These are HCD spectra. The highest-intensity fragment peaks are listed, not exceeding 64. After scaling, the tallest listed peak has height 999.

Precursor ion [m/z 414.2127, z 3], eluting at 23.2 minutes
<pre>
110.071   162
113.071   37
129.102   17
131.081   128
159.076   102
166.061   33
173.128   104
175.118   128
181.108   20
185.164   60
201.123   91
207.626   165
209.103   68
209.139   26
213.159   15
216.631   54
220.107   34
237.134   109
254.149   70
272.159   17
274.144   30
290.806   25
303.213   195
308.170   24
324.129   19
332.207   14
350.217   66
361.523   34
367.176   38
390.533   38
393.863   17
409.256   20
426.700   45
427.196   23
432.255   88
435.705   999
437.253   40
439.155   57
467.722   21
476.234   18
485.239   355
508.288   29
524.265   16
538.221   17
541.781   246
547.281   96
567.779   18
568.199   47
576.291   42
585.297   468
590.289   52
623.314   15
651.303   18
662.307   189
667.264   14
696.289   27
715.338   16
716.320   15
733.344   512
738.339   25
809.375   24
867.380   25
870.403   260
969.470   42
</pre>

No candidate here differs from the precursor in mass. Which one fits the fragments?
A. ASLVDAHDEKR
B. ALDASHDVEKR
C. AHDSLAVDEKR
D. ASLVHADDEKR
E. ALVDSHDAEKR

Choice D (ASLVHADDEKR). For the b and y ions, the match counts are 15 for A, 6 for B, 10 for C, 19 for D and 8 for E.

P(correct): 99%
Fragment annotation: y1 +R (175.118); y2 +K (303.213); y3 +E (432.255); y3++ (216.631); y4 +D (547.281); y4++ (274.144); y5 +D (662.307); y6 +A (733.344); y6++ (367.176); y7 +H (870.403); y7++ (435.705); y8 +V (969.470); y8++ (485.239); y9++ +L (541.781); y9+++ (361.523); y10++ +S (585.297); y10+++ (390.533); b2 +AS (159.076); b3 +L (272.159); b5 +VH (508.288); b8 +ADD (809.375); y3-H2O++ (207.626); y6-H2O (715.338); y6-NH3 (716.320); y7-H2O++ (426.700); y7-NH3++ (427.196); y8-H2O++ (476.234); y10-H2O++ (576.291); b3-H2O (254.149); a2 (131.081); internal-SL-CO (173.128); internal-HA-CO (181.108); internal-LV-CO (185.164); internal-SL (201.123); internal-HA (209.103); internal-VH-CO (209.139); internal-LV (213.159); internal-VH (237.134); internal-VHA (308.170); internal-HAD (324.129); internal-LVH (350.217); internal-HADD (439.155); imm. H (110.071)